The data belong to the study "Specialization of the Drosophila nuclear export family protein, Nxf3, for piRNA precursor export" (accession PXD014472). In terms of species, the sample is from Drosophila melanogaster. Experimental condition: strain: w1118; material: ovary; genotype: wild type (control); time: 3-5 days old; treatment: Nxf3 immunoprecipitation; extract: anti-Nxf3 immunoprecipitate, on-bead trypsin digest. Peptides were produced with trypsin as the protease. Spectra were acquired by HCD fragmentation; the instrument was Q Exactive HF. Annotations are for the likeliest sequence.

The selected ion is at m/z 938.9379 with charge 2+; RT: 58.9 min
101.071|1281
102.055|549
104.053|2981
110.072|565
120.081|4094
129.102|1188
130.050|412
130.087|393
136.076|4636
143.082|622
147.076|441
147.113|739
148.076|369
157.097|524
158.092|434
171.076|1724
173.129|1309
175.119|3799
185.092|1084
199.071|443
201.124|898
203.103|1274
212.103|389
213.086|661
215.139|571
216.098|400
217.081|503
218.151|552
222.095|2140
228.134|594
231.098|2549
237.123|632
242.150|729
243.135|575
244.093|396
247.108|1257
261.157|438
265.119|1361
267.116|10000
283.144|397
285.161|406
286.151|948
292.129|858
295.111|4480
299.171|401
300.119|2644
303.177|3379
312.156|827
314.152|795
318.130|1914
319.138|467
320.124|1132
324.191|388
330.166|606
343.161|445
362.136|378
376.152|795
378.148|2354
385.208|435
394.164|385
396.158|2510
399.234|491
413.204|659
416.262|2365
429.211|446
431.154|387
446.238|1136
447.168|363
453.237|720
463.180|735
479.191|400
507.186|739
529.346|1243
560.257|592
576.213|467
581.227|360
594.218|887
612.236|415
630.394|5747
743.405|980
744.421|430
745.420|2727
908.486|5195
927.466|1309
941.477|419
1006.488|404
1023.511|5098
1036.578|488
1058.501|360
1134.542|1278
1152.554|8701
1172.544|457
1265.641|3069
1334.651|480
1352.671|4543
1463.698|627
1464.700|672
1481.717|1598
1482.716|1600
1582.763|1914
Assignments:
101.071	Q immonium
102.055	E immonium
104.053	M immonium
136.076	Y immonium
158.092	y1-NH3
173.129	int. SI-CO
175.119	y1
199.071	int. ES-H2O
201.124	int. SI
203.103	int. TE-CO
213.086	int. TE-H2O
215.139	int. TL
217.081	int. ES
231.098	int. TE
237.123	int. YT-CO
242.150	int. LQ
243.135	int. IE
247.108	int. YT-H2O
265.119	int. YT
267.116	a2
286.151	y2-NH3
295.111	b2
300.119	int. TES-H2O
303.177	y2
312.156	int. ESI-H2O
318.130	int. TES
330.166	int. ESI
376.152	int. YTE-H2O
378.148	b3-H2O
394.164	int. YTE
396.158	b3
399.234	y3-NH3
416.262	y3
507.186	b4-H2O
529.346	y4
594.218	b5-H2O
612.236	b5
630.394	y5
745.420	y6
908.486	y7
1006.488	y8-NH3
1023.511	y8
1134.542	y9-H2O
1152.554	y9
1265.641	y10
1334.651	y11-H2O
1352.671	y11
1463.698	y12-H2O
1464.700	y12-H2O isotope
1481.717	y12
1482.716	y12 isotope
1582.763	y13
Potential peptides:
1. MYTESIEDYDTLLQR: 99%
Modified residues: none
Molecular formula: C81H125N19O30S
Cleavages seen: 13 of 14